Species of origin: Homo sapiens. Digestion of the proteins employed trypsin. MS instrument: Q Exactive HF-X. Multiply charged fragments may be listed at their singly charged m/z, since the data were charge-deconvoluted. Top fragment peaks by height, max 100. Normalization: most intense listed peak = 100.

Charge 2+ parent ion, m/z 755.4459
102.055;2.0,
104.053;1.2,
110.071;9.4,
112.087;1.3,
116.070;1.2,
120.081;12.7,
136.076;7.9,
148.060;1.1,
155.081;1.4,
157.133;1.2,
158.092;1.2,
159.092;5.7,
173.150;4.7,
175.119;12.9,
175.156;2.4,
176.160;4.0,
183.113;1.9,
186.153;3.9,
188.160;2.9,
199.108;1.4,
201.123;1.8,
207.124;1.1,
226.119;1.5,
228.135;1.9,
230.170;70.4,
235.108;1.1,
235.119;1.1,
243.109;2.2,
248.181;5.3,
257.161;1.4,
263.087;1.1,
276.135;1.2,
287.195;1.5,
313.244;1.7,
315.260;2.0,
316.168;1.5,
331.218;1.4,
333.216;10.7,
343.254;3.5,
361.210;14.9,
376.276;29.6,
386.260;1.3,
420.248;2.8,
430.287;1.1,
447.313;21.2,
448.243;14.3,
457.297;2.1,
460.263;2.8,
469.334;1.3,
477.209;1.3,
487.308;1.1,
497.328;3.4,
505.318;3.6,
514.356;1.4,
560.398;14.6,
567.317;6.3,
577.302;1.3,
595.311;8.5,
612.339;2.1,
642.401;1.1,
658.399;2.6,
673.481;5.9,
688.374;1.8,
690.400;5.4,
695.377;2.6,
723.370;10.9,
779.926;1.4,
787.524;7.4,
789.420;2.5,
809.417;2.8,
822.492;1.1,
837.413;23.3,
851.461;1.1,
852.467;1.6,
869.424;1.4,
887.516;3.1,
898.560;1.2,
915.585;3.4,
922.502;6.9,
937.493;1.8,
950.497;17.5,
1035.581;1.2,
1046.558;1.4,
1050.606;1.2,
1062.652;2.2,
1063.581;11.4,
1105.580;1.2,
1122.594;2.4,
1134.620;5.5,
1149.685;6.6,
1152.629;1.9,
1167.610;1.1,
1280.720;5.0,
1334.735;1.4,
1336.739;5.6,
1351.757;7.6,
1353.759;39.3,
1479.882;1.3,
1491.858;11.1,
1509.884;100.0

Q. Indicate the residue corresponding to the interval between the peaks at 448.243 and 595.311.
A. That is a gap of 147.068, so it matches phenylalanine (F) (residue mass 147.068).

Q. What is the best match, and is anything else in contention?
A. (+229.16)-MSFQNLLAK(+229.16) (confidence 0.99)

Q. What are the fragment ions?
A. 1509.884 p, 230.170 tag ion, 376.276 y1, 837.413 b5, 447.313 y2, 950.497 b6, 361.210 b1, 560.398 y3, 448.243 b2, 120.081 immonium F, 1063.581 b7, 723.370 b4, 333.216 a1, 595.311 b3, 787.524 y5, 922.502 a6, 1149.685 y8, 567.317 a3, 673.481 y4, 1134.620 b8, 915.585 y6, 420.248 a2, 809.417 a5, 695.377 a4, 1062.652 y7, 1046.558 b7-NH3, 577.302 b3-H2O, 477.209 int(SFQN), 104.053 immonium M, 1035.581 a7, 898.560 y6-NH3, 430.287 y2-NH3

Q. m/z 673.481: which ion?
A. m/z 673.481 = y4; the last 4 residues (LLAK), charge 1+.